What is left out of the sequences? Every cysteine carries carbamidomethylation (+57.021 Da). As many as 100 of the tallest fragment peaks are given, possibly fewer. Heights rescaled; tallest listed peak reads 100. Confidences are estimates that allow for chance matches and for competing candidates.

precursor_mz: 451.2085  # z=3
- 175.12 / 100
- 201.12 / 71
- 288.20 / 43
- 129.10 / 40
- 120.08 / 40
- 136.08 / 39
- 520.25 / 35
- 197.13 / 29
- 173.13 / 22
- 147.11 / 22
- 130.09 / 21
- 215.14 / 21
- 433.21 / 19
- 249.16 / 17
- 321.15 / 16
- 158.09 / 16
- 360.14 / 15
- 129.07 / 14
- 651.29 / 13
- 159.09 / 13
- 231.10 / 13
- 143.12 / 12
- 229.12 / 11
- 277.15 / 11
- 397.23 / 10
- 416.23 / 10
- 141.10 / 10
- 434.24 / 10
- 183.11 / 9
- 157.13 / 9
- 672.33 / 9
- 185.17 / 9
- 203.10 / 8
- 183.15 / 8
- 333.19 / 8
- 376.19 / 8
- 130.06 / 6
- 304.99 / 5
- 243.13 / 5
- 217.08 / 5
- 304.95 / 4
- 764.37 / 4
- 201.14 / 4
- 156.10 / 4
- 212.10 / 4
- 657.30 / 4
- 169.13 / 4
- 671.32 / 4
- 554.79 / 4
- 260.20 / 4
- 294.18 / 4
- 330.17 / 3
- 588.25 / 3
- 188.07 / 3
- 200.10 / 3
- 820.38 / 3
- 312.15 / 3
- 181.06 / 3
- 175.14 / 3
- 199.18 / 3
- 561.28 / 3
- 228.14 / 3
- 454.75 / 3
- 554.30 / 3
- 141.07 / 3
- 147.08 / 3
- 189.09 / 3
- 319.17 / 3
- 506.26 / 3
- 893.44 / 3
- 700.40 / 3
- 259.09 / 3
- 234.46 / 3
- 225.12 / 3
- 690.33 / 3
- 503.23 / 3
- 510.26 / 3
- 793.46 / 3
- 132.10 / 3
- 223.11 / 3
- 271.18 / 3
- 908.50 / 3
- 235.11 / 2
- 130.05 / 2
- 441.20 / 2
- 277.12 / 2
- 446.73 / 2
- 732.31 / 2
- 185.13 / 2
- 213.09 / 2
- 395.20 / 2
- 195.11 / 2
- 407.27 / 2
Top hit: DITEEIMSGGGSR - very strong, 99%
Monoisotopic mass: 1350.6085 Da | Matched intensity: 33% | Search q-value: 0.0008 | From protein: Eukaryotic translation initiation factor 4 gamma 3 (Eif4g3, Q80XI3)
Matched peaks:
mz,ion
175.12,y1+
201.12,a2+
520.25,y6+
433.21,y5+
158.09,y1-NH3+
360.14,internal TEE
651.29,y7+
229.12,b2+
376.19,y4+
764.37,y8+
330.17,b3+
588.25,b5+
312.15,b3-H2O+
319.17,y3+
441.20,b4-H2O+

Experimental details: This one is from Mus musculus. Lysis in urea/thiourea/SDS buffer, DTT reduction, IAM alkylation, trypsin digestion; high-pH reversed-phase fractionation into five fractions; Ultimate 3000 nanoLC with Q Exactive HF data-dependent MS/MS. Conditions of this sample: material: male germ cells; time: round spermatids; fraction: fraction 1. The protease here was trypsin. Mass spectrometer: Q Exactive HF. Fragmentation method: HCD.